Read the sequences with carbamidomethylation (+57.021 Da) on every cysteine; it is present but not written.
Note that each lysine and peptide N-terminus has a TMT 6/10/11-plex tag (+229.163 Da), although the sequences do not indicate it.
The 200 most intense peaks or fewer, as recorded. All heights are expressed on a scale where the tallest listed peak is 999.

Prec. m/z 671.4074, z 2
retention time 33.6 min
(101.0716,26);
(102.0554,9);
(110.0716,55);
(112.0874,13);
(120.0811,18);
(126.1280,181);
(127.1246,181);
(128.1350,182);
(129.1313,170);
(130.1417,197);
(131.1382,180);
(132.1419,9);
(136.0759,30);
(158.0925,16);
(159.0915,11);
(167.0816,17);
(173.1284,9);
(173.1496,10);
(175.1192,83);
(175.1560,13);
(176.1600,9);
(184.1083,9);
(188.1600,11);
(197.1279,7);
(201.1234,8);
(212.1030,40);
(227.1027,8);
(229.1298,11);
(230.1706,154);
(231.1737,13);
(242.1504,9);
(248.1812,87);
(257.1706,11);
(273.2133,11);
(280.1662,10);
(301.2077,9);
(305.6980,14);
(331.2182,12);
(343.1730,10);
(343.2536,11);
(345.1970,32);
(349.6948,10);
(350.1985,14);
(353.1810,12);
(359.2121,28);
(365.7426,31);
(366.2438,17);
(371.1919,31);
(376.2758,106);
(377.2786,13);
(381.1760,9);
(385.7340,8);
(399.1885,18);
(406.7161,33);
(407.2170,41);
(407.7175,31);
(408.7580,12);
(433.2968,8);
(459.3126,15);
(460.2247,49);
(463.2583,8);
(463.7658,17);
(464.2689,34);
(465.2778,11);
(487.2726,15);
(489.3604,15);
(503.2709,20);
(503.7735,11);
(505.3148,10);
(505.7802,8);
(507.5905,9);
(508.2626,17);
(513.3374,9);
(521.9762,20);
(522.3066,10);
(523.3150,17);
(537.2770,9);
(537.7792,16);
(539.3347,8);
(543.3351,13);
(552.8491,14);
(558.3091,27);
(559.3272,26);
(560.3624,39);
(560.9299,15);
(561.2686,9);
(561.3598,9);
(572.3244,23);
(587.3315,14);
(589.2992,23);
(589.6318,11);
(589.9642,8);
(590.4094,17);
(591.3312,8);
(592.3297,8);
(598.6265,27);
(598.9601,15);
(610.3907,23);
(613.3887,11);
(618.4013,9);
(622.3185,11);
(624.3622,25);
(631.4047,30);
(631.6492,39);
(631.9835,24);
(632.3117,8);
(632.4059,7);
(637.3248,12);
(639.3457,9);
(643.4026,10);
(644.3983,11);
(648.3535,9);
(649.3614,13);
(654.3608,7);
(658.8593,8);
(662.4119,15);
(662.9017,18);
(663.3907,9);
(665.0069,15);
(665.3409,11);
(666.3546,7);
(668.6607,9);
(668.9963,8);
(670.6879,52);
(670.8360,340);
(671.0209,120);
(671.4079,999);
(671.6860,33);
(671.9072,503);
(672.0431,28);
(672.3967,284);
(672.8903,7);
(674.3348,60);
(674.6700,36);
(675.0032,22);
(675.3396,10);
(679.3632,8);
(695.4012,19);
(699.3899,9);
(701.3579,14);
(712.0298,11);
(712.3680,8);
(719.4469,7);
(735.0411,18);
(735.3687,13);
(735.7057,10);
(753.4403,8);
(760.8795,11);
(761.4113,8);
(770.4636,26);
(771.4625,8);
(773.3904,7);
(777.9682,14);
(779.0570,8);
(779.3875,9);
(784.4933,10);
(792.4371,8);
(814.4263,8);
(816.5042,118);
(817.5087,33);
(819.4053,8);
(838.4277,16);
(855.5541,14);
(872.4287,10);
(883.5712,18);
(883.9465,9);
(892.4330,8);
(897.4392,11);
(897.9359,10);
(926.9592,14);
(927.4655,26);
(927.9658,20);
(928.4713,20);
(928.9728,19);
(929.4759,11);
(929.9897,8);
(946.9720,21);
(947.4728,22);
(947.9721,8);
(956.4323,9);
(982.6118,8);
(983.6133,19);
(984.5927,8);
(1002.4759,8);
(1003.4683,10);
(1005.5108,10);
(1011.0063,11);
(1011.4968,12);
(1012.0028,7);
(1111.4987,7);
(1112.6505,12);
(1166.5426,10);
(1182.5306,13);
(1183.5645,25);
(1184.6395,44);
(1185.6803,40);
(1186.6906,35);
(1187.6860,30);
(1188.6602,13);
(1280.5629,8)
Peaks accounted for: y1 (175.1192), y7 (784.4933), y8 (855.5541), y9 (983.6133), b1 (359.2121), b2 (487.2726), b3 (558.3091), b5 (770.4636), b7 (982.6118), y1-NH3 (158.0925), y2-NH3 (229.1298), y3-NH3 (343.1730), b4-NH3 (654.3608), b5-NH3 (753.4403), a1 (331.2182), parent-H2O(2+) (662.4119), parent-NH3(2+) (662.9017), parent(2+) (671.4079), Q immonium (101.0716), E immonium (102.0554), R-NH3 immonium (112.0874), cleaved tag (230.1706), reporter ion (126.1280), reporter ion (127.1246), reporter ion (128.1350), reporter ion (129.1313), reporter ion (130.1417), reporter ion (131.1382), reporter ion+i (132.1419), cleaved tag+i (231.1737), parent(2+)+i (671.9072), b5+i (771.4625)
Sequence: EQAIVLVNAR (0.90)
Modified residues: only the fixed ones | Chemical formula: C56[13C]4H105N16[15N]O17 | Calculated mass: 1340.7979 Da | Precursor error: +1.8 ppm | Bond coverage: 6 of 9 | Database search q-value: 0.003 | Source protein: Utrophin (Utrn, G3V7L1) | Taxon: Rattus norvegicus | Neutral mass: 1340.800 Da | Residues the ladder does not order: I4-V5, L6-V7, N8-A9

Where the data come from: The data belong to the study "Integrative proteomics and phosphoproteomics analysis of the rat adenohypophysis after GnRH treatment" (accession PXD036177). The specimen is from Rattus norvegicus. Conditions of this sample: material: adenohypophysis; multiplexed conditions: negative control and GnRH (gonadorelin) treated. Protease for the digest: trypsin. For these measurements the instrument was Q Exactive HF and fragmentation was done by HCD.